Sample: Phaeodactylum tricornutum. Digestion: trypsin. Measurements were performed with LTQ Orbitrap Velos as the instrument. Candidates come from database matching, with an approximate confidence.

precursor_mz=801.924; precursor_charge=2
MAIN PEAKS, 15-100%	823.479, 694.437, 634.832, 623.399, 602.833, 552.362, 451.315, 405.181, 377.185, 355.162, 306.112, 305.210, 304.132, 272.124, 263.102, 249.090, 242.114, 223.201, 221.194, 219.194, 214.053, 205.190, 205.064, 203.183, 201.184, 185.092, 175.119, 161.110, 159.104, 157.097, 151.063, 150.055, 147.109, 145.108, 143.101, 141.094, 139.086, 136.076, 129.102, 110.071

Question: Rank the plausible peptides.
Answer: TM(ox)GVDFIEAATK(itraq8) 99%

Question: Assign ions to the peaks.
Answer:
b2-64 185.09
b3-64 242.11
b2 249.09
internal GVD 272.12
internal M(ox)GV 304.13
whole tag 305.21
b3 306.11
a4 377.19
b4 405.18
y1 451.32
y2 552.36
y3 623.40
y4 694.44
y5 823.48

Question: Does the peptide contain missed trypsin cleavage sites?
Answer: No missed cleavages.

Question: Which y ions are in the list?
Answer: y1, y2, y3, y4 and y5.

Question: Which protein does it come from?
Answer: Carbamoyl phosphate synthase arginine-specific large chain (PHATRDRAFT_24195, B7GEG8), residues 1223 to 1234.